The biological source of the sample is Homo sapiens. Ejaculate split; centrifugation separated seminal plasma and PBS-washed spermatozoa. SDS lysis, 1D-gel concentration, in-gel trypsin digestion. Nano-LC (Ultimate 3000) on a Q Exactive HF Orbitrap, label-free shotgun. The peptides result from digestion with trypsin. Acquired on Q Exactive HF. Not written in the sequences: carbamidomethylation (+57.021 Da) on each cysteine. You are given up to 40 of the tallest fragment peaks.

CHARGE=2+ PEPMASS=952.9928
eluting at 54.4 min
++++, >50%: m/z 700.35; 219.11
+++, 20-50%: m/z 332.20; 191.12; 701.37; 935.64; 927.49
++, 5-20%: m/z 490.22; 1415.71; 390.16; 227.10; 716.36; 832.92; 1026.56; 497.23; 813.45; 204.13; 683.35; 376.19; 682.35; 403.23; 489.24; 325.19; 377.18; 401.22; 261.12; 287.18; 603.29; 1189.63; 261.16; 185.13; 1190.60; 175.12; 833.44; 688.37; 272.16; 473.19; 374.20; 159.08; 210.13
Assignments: int. AS 159.08; int. LA 185.13; a2 191.12; y2 204.13; b2 219.11; int. PE 227.10; int. FL 261.16; int. LAS 272.16; int. NLP 325.19; b3 332.20; y4 376.19; int. YVN 377.18; b4 403.23; y5-NH3 473.19; int. PEYV 489.24; y5 490.22; y7-NH3 683.35; y7 700.35; b7 716.36; y8 813.45; y9 927.49; y10 1026.56; y11 1189.63; y13 1415.71
Likeliest peptide: AFLASPEYVNLPINGN(deam)GK
Match confidence: highly likely
Error: +1.6 ppm
Bond coverage: 12 of 17
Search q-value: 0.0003
From protein: Glutathione S-transferase P (GSTP1, P09211)
Residues: 192-209
Protein's organism: Homo sapiens
Stretches of unproven order: A1-F2, P6-E7, P12-I13, G15-N16, G17-K18